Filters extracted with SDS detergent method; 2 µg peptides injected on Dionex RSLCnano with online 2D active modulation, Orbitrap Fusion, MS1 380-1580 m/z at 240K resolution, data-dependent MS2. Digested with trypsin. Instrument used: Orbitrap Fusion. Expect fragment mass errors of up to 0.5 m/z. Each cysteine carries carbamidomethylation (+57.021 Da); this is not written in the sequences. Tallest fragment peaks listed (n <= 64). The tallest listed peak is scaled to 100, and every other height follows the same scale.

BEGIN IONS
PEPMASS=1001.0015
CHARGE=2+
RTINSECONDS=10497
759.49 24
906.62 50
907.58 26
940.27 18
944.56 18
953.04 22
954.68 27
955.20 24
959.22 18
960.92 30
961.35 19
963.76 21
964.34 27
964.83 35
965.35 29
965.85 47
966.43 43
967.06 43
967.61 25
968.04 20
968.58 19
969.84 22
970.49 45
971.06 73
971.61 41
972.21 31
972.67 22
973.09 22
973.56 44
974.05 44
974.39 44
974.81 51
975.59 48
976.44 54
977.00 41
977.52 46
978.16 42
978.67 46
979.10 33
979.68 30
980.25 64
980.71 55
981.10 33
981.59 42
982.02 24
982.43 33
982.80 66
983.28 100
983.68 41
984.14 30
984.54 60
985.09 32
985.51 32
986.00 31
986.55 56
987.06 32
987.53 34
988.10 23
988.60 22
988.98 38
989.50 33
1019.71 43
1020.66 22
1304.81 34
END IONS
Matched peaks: y7+ = 759.49, y8+ = 906.62, y8+ iso1 = 907.58, y9+ = 1019.71, y9+ iso1 = 1020.66, y12+ = 1304.81
Possible sequences:
1) DYFATVDGIIFLVDAADR, low